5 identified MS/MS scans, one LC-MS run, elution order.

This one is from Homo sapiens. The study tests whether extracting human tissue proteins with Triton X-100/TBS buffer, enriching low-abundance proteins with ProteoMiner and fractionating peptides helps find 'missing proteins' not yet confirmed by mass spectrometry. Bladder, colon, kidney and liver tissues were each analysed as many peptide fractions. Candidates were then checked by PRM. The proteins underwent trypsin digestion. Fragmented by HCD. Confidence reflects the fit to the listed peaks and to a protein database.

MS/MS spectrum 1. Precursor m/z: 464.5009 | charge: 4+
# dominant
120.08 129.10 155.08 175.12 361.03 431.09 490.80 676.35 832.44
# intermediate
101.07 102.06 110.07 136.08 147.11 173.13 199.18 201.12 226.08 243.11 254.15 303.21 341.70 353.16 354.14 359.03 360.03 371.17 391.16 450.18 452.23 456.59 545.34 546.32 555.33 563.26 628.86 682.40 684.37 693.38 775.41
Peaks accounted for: imm. F 120.08 | y1 175.12 | y8++ 490.80 | y5 682.40 | imm. H 110.07 | imm. E 102.06 | y10++ 628.86 | y9++ 555.33 | y2 303.21 | b3-NH3 354.14 | y5++ 341.70 | y9-H2O++ 546.32 | y4 545.34 | b2-NH3 226.08 | a1 101.07 | b3-H2O 353.16 | y11++ 693.38 | y11-H2O++ 684.37 | b2 243.11 | b3 371.17 | b4-H2O 452.23
Sequences that fit: {"QNQVEFEGLKHEIKR": "99%"}
Bonds covered: 10 of 14

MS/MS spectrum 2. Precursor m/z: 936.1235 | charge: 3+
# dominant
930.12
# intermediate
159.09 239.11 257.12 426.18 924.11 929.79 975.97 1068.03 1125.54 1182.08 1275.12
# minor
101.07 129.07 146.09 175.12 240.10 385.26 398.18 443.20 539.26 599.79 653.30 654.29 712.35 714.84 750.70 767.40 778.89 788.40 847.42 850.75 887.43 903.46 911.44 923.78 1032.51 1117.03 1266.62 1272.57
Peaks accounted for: precursor-NH3+++ 930.12 | precursor-H2O+++ 929.79 | y20++ 1125.54 | y22++ 1275.12 | y19++ 1068.03 | y21++ 1182.08 | imm. W 159.09 | y17++ 975.97 | b2 257.12 | b3-NH3 426.18 | b2-H2O 239.11 | y18++ 1032.51 | b2-NH3 240.10 | y1 175.12 | b3 443.20 | y15++ 847.42 | y20-NH3++ 1117.03 | y13++ 714.84 | b5-NH3 654.29 | y11++ 599.79 | a1 101.07 | y14++ 778.89 | b4-NH3 539.26 | y22-NH3++ 1266.62 | b5-H2O 653.30 | y21+++ 788.40
Sequences that fit: {"QQWIDAIEQHKTESGYGSESSLRR selected as M+1": "90%"}
Bonds covered: 11 of 23

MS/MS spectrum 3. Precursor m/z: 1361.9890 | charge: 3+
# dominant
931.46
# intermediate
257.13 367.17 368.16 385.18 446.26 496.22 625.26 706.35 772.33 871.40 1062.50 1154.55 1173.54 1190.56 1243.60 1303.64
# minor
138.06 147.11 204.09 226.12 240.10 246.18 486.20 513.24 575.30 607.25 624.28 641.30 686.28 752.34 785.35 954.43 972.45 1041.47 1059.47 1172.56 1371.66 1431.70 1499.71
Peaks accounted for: y8 931.46 | y9 1062.50 | b7 871.40 | internal QQ 257.13 | b4 496.22 | b6 772.33 | b10-H2O 1154.55 | y10 1190.56 | y4 446.26 | y11 1303.64 | internal QQQ 385.18 | b11 1243.60 | b5 625.26 | y10-NH3 1173.54 | y6 706.35 | b3 367.17 | internal PQMEAE 686.28 | b4-NH3++ 240.10 | b8 972.45 | y5 575.30 | internal QQQQ 513.24 | b10 1172.56 | b12 1371.66 | y12 1431.70 | b9-H2O 1041.47 | y2 246.18 | b9 1059.47 | y1 147.11 | internal PQ 226.12 | b13 1499.71 | b8-H2O 954.43 | b5-H2O 607.25 | internal PQME 486.20
Sequences that fit: {"TQHEEFVTSLAQQQQQQQQQQQQLQMPQMEAEVK selected as M+1": "85%"}
Bonds covered: 21 of 33

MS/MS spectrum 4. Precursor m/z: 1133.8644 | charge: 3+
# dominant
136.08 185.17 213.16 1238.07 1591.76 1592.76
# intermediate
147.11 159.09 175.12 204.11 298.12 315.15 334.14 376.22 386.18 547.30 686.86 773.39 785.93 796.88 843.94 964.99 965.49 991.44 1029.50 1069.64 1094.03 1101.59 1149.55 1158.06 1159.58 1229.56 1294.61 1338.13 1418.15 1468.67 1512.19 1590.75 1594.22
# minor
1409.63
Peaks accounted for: y21++ 1238.07 | a2 185.17 | imm. Y 136.08 | b2 213.16 | y23++ 1338.13 | y26++ 1512.19 | y24++ 1418.15 | y22++ 1294.61 | y19++ 1094.03 | y18++ 1029.50 | y25++ 1468.67 | y20++ 1158.06 | y14++ 785.93 | y17++ M+1 965.49 | y5 547.30 | y1 175.12 | y17++ 964.99 | b3 376.22 | y10 1101.59 | y20-NH3++ 1149.55 | y12++ 686.86 | y21-NH3++ 1229.56 | y24-NH3++ 1409.63
Sequences that fit: {"LVYSTC[Carbamidomethyl]SLC[Carbamidomethyl]QEENEDVVRDALQQNPGAFR selected as M+1": "90%"}
Bonds covered: 16 of 28

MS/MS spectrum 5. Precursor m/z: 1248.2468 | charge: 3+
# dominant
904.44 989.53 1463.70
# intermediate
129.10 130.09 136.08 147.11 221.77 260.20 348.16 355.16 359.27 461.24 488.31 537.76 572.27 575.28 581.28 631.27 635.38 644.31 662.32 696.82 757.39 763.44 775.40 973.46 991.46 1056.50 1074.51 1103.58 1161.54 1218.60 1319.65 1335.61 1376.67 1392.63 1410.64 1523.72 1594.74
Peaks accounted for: y8 989.53 | y13 1463.70 | y12 1376.67 | y5 635.38 | y2 260.20 | y9 1103.58 | y14 1594.74 | y4 488.31 | y1 147.11 | y10 1218.60 | imm. Y 136.08 | y3 359.27 | y6 763.44 | y11 1319.65 | internal PEQ 355.16 | y1-H2O 129.10 | y1-NH3 130.09 | internal PEQFE 631.27 | y27-NH3++ 1410.64
Sequences that fit: {"[Acetyl]-YGSLNSLESTSSSGIGSYSTQMSGTDNPEQFEVLK": "90%"}
Bonds covered: 13 of 34